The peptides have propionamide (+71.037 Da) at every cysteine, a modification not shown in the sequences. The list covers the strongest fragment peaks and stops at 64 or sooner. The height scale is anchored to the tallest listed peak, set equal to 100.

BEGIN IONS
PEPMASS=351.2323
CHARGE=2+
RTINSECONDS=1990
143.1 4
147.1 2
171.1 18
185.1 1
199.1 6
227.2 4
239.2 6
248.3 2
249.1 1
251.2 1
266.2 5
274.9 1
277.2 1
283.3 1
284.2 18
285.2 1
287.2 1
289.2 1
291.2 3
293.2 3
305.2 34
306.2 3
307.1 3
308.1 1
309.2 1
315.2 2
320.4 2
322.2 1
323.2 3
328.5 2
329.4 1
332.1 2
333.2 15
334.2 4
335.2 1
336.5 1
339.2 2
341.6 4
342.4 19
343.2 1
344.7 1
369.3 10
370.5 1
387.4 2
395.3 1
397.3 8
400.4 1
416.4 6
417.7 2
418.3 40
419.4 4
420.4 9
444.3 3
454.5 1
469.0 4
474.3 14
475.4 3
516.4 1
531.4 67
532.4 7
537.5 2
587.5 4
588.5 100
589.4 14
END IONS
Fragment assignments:
a2	143.1
y1	147.1
b2	171.1
b3	284.2
y3	305.2
parent-H2O²⁺	342.4
a4	369.3
b4	397.3
y4	418.3
y4 13C	419.4
y5	531.4
y5 13C	532.4
b6-H2O	537.5
y6	588.5
y6 13C	589.4
Candidates:
#1 LGLLGTK	0.99
Modified residues: none; Molecular formula: C32H60N8O9; Monoisotopic mass: 700.4483 Da; Explained intensity: 70%; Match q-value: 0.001; Precursor neutral mass: 700.450 Da

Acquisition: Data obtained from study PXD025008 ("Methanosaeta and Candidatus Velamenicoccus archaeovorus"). Experimental condition: run type: fraction series; organism: Methanosaeta and Candidatus Velamenicoccus archaeovorus (enrichment culture); material: cells; medium: methanogenic medium with limonene as carbon source; extract: 10 000 S pellet (10kS cells); fraction: gel slice 10. The peptides result from digestion with trypsin. Acquisition: CID on LTQ Orbitrap Velos. The fragment scans are low resolution (about ±0.5 m/z).